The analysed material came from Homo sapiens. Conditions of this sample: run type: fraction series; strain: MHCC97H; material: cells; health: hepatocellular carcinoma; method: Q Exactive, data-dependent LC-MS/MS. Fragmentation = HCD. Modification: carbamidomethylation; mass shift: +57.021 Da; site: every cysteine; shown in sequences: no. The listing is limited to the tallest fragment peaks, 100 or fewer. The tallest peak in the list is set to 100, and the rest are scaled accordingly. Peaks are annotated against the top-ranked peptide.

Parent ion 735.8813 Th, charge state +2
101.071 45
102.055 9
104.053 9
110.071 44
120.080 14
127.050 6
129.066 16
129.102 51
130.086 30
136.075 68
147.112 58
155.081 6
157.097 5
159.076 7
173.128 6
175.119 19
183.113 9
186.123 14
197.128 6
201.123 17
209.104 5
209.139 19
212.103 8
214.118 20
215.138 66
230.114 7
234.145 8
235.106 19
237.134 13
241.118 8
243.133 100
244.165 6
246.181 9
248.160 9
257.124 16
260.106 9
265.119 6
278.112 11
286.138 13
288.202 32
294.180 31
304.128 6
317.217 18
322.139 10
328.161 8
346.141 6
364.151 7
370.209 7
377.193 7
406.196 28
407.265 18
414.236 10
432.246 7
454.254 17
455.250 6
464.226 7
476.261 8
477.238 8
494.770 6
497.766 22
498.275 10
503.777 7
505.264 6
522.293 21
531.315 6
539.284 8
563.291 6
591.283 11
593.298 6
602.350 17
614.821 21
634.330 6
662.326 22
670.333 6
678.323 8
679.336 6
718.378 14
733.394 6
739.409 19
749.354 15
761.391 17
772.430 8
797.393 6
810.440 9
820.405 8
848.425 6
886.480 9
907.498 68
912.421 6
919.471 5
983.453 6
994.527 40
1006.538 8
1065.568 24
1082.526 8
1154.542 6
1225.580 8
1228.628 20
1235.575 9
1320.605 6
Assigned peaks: b2 = 243.133, y9 = 907.498, Imm-Y = 136.075, a2 = 215.138, y1 = 147.112, y1-H2O = 129.102, Imm-H = 110.071, y10 = 994.527, y1-NH3 = 130.086, b3 = 406.196, y11 = 1065.568, y10^2+ = 497.766, y12^2+ = 614.821, y12 = 1228.628, y7 = 739.409, internal YA = 235.106, y3 = 317.217, y9^2+ = 454.254, y6 = 602.350, internal AVD = 286.138, internal PAHAVD = 591.283, internal YAS = 322.139, y4-H2O = 414.236, y2 = 246.181, Imm-E = 102.055, y8 = 810.440, internal PAHAV = 476.261, b12 = 1225.580, b4 = 477.238, y4 = 432.246, internal PAHA = 377.193, internal EYA = 364.151, y7^2+ = 370.209, internal AS = 159.076, b11 = 1154.542, internal YAS-H2O = 304.128, y5 = 531.315, y13^2+ = 679.336, y13-H2O^2+ = 670.333, internal EYA-H2O = 346.141, internal AH = 209.104
Best match: LEYASPAHAVDAVK (near certain, 99%)
Mods: none | Monoisotopic mass: 1469.7514 Da | Precursor mass error: -2.3 ppm | Bond coverage: 13 of 13 | Protein: Eukaryotic translation initiation factor 3 subunit B (EIF3B, P55884) | Residues: 235-248